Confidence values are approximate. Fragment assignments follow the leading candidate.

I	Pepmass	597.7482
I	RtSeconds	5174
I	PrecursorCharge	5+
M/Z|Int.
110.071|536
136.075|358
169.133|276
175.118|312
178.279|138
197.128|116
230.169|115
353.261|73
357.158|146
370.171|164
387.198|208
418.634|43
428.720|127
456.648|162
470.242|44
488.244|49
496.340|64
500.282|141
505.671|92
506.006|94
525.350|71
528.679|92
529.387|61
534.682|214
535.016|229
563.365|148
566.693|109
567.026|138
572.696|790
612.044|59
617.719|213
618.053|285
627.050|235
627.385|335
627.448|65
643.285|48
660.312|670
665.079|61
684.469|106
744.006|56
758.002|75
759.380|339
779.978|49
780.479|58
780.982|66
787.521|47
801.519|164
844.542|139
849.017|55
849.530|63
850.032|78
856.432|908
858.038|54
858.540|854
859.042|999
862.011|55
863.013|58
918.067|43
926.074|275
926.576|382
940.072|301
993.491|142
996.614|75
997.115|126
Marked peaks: 175.118 y1 +R, 387.198 y3 +PD, 500.282 y4 +L, 660.312 y5 +C[Carbamidomethyl], 759.380 y6 +V, 856.432 y7 +P, 428.720 y7(2+), 993.491 y8 +H, 529.387 b3(2+) +[TMT6plex]-LK[TMT6plex]K[TMT6plex], 353.261 b3(3+), 627.448 b5(2+) +PV, 418.634 b5(3+), 684.469 b6(2+) +N, 456.648 b6(3+), 758.002 b7(2+) +F, 505.671 b7(3+), 801.519 b8(2+) +S, 534.682 b8(3+), 858.540 b9(2+) +N, 572.696 b9(3+), 940.072 b10(2+) +Y, 627.050 b10(3+), 996.614 b11(2+) +I, 370.171 y3-NH3, 643.285 y5-NH3, 488.244 y8-H2O(2+), 849.530 b9-H2O(2+), 850.032 b9-NH3(2+), 169.133 int(PV-CO), 197.128 int(PV), 357.158 int(PVC[Carbamidomethyl]), 470.242 int(PVC[Carbamidomethyl]L), 110.071 imm. H, 136.075 imm. Y, 230.169 cleaved tag, 506.006 b7(3+) isotope, 535.016 b8(3+) isotope, 627.385 b10(3+) isotope, 859.042 b9(2+) isotope, 997.115 b11(2+) isotope
Putative peptide: [TMT6plex]-LK[TMT6plex]K[TMT6plex]PVNFSNYIHPVC[Carbamidomethyl]LPDR
Probability: 99%
Mods: a TMT 6/10/11-plex tag on the N-terminus, a TMT 6/10/11-plex tag on K2, a TMT 6/10/11-plex tag on K3 and carbamidomethylation on C15 | Calculated monoisotopic mass: 2983.7038 Da | Mass error: +0.3 ppm | Bonds covered: 14 of 18 | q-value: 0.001 | Residues the ladder does not order: L1-K3, P4-V5, P17-D18

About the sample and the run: Species in the dataset: Canis lupus familiaris and Angiostrongylus vasorum. Recorded for this sample: material: serum; health: healthy; tmt channels: Angiostrongylus vasorum ESP-treated and PBS control, 5 dogs each; extract: post-polymer N-terminal peptides (TAILS). Enzyme: trypsin. Note that the data were acquired on Orbitrap Fusion Lumos with HCD fragmentation.